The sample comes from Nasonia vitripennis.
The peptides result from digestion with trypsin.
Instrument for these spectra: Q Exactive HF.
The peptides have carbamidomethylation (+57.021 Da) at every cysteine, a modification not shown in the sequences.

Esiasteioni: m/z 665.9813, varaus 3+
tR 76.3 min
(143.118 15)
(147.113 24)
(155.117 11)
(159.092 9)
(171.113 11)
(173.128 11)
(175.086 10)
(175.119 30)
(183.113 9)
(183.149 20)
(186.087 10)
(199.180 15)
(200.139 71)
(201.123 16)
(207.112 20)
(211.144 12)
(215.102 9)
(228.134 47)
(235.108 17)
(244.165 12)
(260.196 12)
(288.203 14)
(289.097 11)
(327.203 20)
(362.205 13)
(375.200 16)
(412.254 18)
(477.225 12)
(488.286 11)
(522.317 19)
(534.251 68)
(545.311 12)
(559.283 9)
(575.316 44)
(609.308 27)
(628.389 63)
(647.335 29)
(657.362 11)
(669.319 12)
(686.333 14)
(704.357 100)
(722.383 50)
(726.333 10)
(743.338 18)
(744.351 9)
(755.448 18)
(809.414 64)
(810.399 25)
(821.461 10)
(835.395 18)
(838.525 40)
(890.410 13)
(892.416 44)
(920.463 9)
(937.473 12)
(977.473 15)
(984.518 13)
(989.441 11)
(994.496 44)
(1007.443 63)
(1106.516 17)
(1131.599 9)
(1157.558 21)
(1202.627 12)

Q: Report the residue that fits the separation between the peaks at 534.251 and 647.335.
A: The match is leucine or isoleucine (L/I): gap 113.084, residue mass 113.084.

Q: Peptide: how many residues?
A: A total of 20 residues.

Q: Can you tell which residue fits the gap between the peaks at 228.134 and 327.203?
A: gap=99.069; residue=valine (V); residue mass=99.068

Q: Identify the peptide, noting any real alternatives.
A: NIVACGAGFVDGMGLGDNTK, probability 0.99

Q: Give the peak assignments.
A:
143.118  internal VA-CO
147.113  y1
171.113  internal VA
186.087  internal GAG
200.139  a2
215.102  internal VD
228.134  b2
289.097  internal ACG
327.203  b3
362.205  y3
477.225  y4
534.251  y5
647.335  y6
686.333  b7
704.357  y7
835.395  y8
890.410  b9
892.416  y9
989.441  y10-H2O
1007.443  y10
1106.516  y11
Probably mixed in: KLVMGVPLYGQSFSLAER/3 at m/z 665.70, with y1 175.119, y3 375.200, y4 488.286, y5 575.316, b6 628.389, y6 722.383, y7 809.414, b8 838.525, y8 937.473, y9 994.496, y10 1157.558